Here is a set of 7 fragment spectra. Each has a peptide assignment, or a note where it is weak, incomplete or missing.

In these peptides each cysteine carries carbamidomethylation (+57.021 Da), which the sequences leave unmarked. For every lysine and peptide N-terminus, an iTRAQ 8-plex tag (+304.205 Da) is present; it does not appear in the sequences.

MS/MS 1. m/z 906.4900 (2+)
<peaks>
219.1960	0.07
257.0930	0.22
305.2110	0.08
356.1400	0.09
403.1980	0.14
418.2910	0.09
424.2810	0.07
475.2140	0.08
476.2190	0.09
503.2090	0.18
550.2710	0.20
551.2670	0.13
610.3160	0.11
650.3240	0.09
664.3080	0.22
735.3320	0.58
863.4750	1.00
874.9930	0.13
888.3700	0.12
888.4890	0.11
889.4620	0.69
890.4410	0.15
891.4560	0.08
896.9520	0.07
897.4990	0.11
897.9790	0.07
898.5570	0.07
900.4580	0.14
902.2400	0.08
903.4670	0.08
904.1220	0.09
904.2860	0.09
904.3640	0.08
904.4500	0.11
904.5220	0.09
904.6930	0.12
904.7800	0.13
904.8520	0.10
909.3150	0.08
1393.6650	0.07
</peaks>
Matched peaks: no ion series assigned
Ranked matches: unassigned

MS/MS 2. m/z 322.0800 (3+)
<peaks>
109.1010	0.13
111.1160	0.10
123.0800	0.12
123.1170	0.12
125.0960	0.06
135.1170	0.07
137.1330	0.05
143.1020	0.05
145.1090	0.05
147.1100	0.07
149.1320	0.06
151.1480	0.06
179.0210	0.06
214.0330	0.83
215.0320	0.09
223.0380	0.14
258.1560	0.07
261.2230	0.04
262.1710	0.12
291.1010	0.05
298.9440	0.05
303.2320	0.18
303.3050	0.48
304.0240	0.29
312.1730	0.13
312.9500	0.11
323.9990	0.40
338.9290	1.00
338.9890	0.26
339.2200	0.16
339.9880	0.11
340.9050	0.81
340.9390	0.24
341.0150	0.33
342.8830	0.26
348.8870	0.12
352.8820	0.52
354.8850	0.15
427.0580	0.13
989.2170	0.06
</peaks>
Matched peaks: no ion series assigned
Ranked matches: none found

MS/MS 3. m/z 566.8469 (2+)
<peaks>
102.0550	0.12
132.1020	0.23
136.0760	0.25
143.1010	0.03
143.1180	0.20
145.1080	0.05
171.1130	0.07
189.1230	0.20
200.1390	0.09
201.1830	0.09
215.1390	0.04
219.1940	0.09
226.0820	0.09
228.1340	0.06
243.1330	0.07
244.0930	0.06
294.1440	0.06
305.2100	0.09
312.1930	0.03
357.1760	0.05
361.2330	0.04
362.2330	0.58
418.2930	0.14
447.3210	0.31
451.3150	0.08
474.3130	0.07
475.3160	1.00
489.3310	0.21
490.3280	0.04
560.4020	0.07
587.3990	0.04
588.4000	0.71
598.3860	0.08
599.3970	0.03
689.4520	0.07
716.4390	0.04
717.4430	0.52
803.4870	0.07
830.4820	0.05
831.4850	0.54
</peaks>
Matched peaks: [(132.1020, "y1 +L"), (189.1230, "y2 +G"), (362.2330, "b1 +G"), (475.3160, "b2 +I"), (588.4000, "b3 +L"), (717.4430, "b4 +E"), (831.4850, "b5 +N"), (171.1130, "y2-H2O"), (447.3210, "a2"), (560.4020, "a3"), (689.4520, "a4"), (803.4870, "a5"), (200.1390, "internal NL-CO"), (215.1390, "internal LE-CO"), (226.0820, "internal EN-H2O"), (228.1340, "internal NL"), (243.1330, "internal LE"), (244.0930, "internal EN"), (357.1760, "internal LEN"), (102.0550, "imm. E"), (305.2100, "intact tag")]
Ranked matches:
* GILENLGL, 90%
Calculated monoisotopic mass: 1131.6806 Da | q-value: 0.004

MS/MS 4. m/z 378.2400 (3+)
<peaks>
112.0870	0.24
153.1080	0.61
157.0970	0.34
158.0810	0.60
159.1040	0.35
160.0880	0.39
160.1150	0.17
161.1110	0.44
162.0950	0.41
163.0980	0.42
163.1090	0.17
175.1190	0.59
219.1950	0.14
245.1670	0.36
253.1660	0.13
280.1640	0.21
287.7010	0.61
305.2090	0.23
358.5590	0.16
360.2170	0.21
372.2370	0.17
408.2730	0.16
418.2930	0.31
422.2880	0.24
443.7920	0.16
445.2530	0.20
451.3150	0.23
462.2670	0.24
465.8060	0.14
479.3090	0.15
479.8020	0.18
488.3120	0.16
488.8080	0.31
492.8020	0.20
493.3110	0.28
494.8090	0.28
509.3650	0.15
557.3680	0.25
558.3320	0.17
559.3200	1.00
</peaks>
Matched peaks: [(175.1190, "y1 +R"), (462.2670, "y4 +SLS"), (559.3200, "y5 +P"), (280.1640, "y5²⁺"), (418.2930, "b1 +L"), (287.7010, "b2²⁺ +R"), (479.8020, "b6²⁺"), (557.3680, "b2-NH3"), (372.2370, "parent-H2O³⁺"), (112.0870, "imm. R-NH3")]
Ranked matches:
* LRPSLSR, 20%
* LRPSISR, 20%
These differ only by I and L, which have the same mass.

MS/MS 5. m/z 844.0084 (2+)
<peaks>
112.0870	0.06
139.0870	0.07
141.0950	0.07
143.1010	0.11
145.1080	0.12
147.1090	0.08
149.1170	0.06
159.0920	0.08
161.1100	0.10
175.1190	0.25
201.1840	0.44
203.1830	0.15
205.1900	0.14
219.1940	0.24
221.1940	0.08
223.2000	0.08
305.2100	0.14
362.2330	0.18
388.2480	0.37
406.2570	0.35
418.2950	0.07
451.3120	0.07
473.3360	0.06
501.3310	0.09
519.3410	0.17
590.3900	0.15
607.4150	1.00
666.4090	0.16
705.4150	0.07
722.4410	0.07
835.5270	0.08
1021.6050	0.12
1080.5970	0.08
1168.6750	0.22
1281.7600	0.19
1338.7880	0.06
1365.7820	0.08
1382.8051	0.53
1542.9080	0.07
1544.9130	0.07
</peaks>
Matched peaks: [(175.1190, "y1 +R"), (607.4150, "y2 +K"), (722.4410, "y3 +D"), (835.5270, "y4 +L"), (1021.6050, "y5 +W"), (1168.6750, "y6 +F"), (1281.7600, "y7 +I"), (406.2570, "b1 +T"), (519.3410, "b2 +I"), (666.4090, "b3 +F"), (1080.5970, "b6 +WLD"), (590.3900, "y2-NH3"), (705.4150, "y3-NH3"), (501.3310, "b2-H2O"), (112.0870, "imm. R-NH3"), (159.0920, "imm. W"), (305.2100, "intact tag")]
Ranked matches:
* TIFWLDKR, 99%
Calculated monoisotopic mass: 1686.0078 Da | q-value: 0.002

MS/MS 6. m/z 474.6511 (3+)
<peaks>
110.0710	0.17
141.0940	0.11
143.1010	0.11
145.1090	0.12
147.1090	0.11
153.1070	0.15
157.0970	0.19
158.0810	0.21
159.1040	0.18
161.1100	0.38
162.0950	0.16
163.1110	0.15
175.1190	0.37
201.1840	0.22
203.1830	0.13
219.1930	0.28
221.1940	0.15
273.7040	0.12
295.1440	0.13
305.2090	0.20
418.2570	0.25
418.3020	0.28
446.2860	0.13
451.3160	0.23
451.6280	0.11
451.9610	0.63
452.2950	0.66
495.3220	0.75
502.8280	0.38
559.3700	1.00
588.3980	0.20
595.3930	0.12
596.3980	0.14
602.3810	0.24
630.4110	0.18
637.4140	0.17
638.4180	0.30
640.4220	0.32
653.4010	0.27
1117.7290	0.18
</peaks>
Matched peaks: [(451.3160, "y1 +K"), (446.2860, "y5²⁺"), (502.8280, "y6²⁺ +L"), (588.3980, "b3 +ILG"), (305.2090, "intact tag")]
Ranked matches:
* ILGLNRK, 80%

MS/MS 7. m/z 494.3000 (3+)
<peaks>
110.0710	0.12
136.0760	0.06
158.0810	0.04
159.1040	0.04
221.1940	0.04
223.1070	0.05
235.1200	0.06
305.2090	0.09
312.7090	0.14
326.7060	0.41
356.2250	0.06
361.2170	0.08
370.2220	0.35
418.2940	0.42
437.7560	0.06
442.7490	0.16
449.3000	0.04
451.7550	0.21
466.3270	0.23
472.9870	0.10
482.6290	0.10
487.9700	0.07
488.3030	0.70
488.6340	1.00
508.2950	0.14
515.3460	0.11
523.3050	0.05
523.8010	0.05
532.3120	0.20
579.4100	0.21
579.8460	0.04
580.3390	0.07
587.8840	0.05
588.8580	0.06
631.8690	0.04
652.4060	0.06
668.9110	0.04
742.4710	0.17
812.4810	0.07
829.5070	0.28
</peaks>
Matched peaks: no ion series assigned
Ranked matches: no reliable match

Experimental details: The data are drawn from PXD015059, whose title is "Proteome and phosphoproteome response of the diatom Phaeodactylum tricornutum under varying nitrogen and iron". Species of origin: Phaeodactylum tricornutum. The diatom Phaeodactylum tricornutum was grown under varying iron levels over a diel cycle, or under short-term nitrogen changes with different nitrogen sources. The proteome and phosphoproteome were profiled with iTRAQ labelling to find phosphorylation changes tied to nutrient status. Peptides were generated by digestion with trypsin. These spectra were measured on LTQ Orbitrap Velos.